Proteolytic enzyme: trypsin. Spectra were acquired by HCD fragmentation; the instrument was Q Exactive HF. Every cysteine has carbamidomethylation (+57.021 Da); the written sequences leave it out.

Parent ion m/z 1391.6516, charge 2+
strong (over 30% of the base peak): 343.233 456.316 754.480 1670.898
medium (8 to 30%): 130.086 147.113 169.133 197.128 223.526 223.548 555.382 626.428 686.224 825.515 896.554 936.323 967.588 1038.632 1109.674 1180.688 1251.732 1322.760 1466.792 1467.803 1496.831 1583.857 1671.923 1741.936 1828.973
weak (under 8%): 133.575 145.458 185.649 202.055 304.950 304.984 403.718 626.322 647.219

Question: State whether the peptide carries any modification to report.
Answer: No, nothing to report.

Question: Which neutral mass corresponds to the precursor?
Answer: 2781.289 Da [(m/z − 1.00728) × 2].

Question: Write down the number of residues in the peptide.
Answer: It contains 34 residues.

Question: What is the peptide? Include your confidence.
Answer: SGGGGCGGGGSYSASSSSAAAAAAAAGAAVLPVK (high, 99%)

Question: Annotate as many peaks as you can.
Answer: 130.09 is y1-NH3, 147.11 is y1, 169.13 is int. PV-CO, 197.13 is int. PV, 343.23 is y3, 456.32 is y4, 555.38 is y5, 626.43 is y6, 647.22 is b9, 686.22 is b10-H2O, 754.48 is y8, 825.52 is y9, 896.55 is y10, 936.32 is b12-H2O, 967.59 is y11, 1038.63 is y12, 1109.67 is y13, 1180.69 is y14, 1251.73 is y15, 1322.76 is y16, 1496.83 is y18, 1583.86 is y19, 1670.90 is y20, 1741.94 is y21, 1828.97 is y22

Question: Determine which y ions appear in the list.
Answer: y1, y3, y4, y5, y6, y8, y9, y10, y11, y12, y13, y14, y15, y16, y18, y19, y20, y21 and y22.

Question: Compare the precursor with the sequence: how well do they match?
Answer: Error -3.6 ppm vs. calculated m/z 1391.6567.

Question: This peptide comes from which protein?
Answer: Polycomb protein Suz12 (Suz12, Q80U70), residues 41 to 74.